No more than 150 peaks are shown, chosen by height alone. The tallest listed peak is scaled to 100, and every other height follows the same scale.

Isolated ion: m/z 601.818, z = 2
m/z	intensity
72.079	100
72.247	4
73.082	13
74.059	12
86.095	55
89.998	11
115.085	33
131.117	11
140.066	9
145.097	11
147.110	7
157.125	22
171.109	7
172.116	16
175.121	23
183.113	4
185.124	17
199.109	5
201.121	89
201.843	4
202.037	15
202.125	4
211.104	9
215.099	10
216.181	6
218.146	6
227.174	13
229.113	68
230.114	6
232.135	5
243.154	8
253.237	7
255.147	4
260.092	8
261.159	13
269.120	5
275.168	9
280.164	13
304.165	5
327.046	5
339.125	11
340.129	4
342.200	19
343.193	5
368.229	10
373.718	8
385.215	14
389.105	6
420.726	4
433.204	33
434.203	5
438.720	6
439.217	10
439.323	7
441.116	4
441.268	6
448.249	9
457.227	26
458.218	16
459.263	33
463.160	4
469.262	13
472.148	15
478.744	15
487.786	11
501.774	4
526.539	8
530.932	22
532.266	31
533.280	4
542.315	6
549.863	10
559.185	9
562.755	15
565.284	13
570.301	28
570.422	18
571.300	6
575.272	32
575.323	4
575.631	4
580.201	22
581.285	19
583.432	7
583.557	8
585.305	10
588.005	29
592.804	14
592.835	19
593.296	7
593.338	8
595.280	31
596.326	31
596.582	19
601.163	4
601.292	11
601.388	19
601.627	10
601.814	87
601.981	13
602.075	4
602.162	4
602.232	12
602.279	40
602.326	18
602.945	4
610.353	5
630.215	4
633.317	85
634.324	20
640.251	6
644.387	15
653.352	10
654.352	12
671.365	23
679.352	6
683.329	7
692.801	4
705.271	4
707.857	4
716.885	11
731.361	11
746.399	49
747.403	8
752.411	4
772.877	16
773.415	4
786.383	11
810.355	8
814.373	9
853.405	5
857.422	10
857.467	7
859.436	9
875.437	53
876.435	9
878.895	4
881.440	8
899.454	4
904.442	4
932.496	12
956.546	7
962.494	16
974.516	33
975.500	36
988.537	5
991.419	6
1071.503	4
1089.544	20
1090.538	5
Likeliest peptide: LDVELTVEER [99%]
Modifications: none
Theoretical neutral mass: 1201.6190 Da
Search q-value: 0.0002
Protein: 14-3-3-like protein B (L484_005788, W9S924)
Measured neutral mass: 1201.621 Da
Residues whose order the peaks leave open: none
Fragment matches:
  72.079 imm. V
  73.082 imm. V+i
  74.059 imm. T
  86.095 imm. L/I
  175.121 y1
  201.121 a2
  202.125 a2+i
  211.104 b2-18
  304.165 y2
  342.200 internal-VEL
  433.204 y3
  439.217 b4-18
  457.227 b4
  532.266 y4
  592.804 parent-18(2+)
  593.296 parent-17(2+)
  601.814 parent(2+)
  633.317 y5
  634.324 y5+i
  653.352 b6-18
  671.365 b6
  746.399 y6
  747.403 y6+i
  752.411 b7-18
  857.422 y7-18
  875.437 y7
  876.435 y7+i
  974.516 y8
  1089.544 y9
  1090.538 y9+i

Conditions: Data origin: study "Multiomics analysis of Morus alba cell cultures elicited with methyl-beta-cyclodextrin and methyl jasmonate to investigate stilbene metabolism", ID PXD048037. The biological source of the sample is Morus alba. Recorded for this sample: material: suspension culture cells; extract: total protein, phenol extraction, tryptic digest. The digest was prepared with trypsin. The fragmentation method was CID, and the measurements were made on 6550 iFunnel Q-TOF LC/MS.